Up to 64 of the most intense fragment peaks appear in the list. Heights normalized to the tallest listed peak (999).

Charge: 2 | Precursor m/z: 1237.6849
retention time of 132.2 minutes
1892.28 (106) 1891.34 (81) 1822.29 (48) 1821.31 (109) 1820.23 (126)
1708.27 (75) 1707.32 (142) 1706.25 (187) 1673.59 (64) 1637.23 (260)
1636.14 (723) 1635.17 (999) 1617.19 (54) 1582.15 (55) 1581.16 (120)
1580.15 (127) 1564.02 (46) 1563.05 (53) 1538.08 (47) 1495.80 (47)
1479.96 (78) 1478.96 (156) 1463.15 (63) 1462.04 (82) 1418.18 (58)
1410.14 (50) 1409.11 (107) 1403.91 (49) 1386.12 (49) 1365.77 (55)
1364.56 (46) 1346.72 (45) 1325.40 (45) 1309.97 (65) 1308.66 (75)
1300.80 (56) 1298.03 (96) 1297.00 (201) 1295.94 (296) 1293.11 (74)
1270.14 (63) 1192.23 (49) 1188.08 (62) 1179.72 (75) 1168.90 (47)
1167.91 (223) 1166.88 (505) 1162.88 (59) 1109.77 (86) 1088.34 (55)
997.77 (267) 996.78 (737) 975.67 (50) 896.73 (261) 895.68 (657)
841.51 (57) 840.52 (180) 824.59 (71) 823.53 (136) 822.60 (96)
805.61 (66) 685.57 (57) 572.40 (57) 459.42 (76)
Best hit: ALDGGGLANAPEIEGITPLLINVAR
Match confidence: firm, 99%
Elemental formula: C109H184N30O35; Monoisotopic mass: 2473.3540 Da; Backbone bonds with an ion: 15 of 24; Protein's organism: Haloferax volcanii; Measured neutral mass: 2473.355 Da; Stretches of unproven order: A1-D3, G4-L7, P18-L19, N22-R25
Interpreted peaks: 459.42 is y4, 572.40 is y5 +I, 685.57 is y6 +L, 895.68 is y8 +PL, 996.78 is y9 +T, 1109.77 is y10 +I, 1166.88 is y11 +G, 1295.94 is y12 +E, 1409.11 is y13 +I, 1538.08 is y14 +E, 1635.17 is y15 +P, 1706.25 is y16 +A, 1820.23 is y17 +N, 1891.34 is y18 +A, 1088.34 is y22 2+, 840.52 is b10, 1179.72 is b13 +PEI, 1308.66 is b14 +E, 1365.77 is b15 +G, 1478.96 is b16 +I, 1580.15 is b17 +T, 1617.19 is y15-H2O, 822.60 is b10-H2O, 823.53 is b10-NH3, 1162.88 is b13-NH3, 1462.04 is b16-NH3, 1563.05 is b17-NH3, 824.59 is b10-NH3 13C, 841.51 is b10 13C, 896.73 is y8 13C, 997.77 is y9 13C, 1167.91 is y11 13C, 1297.00 is y12 13C, 1410.14 is y13 13C, 1463.15 is b16-NH3 13C, 1479.96 is b16 13C, 1564.02 is b17-NH3 13C, 1581.16 is b17 13C, 1636.14 is y15 13C, 1707.32 is y16 13C, 1821.31 is y17 13C, 1892.28 is y18 13C

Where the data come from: This one is from Haloferax volcanii. Sample conditions: material: cytoplasmic extract, nickel affinity eluate; extract: His6-tag co-affinity isolation, tryptic digest. enzyme=trypsin. Data were collected with CID fragmentation on LTQ Orbitrap Velos. Fragment masses are of low resolution, good to about 0.5 m/z.